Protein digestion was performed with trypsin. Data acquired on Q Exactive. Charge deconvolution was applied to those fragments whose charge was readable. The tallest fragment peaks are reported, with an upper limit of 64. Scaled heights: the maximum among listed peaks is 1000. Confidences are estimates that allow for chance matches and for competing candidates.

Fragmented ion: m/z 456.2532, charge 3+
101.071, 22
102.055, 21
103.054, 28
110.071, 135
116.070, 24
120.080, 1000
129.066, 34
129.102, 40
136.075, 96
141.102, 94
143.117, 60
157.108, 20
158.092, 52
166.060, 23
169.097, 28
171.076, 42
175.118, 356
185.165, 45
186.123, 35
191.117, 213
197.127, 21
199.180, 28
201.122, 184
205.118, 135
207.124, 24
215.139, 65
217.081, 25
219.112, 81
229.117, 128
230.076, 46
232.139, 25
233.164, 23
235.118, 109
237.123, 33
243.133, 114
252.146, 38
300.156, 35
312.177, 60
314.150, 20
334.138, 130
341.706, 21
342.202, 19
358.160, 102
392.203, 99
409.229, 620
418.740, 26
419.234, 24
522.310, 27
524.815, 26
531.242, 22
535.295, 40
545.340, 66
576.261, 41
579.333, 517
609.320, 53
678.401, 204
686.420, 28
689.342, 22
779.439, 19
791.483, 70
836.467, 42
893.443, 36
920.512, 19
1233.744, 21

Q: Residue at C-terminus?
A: The residue is arginine (R).

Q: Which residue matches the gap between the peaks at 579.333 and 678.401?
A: The two peaks differ by 99.068; this matches valine (V), residue mass 99.068.

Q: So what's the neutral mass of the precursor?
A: Mass (neutral) 1365.738 Da, computed as (m/z − 1.00728) × 3.

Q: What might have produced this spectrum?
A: FADLELVGIPHR
Certainty: 99%

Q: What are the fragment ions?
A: 102.055 [immonium E]; 110.071 [immonium H]; 120.080 [immonium F]; 157.108 [y1-H2O]; 158.092 [y1-NH3]; 175.118 [y1]; 191.117 [a2]; 201.122 [int. DL-CO]; 205.118 [y3++]; 207.124 [int. PH-CO]; 215.139 [int. LE-CO]; 219.112 [b2]; 229.117 [int. DL]; 235.118 [int. PH]; 243.133 [int. LE]; 300.156 [int. ADL]; 312.177 [y2]; 334.138 [b3]; 342.202 [int. ELV]; 358.160 [int. DLE]; 392.203 [y3-NH3]; 409.229 [y3]; 522.310 [y4]; 576.261 [b5]; 579.333 [y5]; 678.401 [y6]; 689.342 [b6]; 791.483 [y7]

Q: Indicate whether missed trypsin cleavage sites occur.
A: No.

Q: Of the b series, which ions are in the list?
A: b2, b3, b5 and b6.

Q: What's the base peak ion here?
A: Identity of m/z 120.080: immonium F - the immonium ion of phenylalanine.

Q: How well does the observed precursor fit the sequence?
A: That is an error of -2.0 ppm, since the calculated m/z is 456.2541.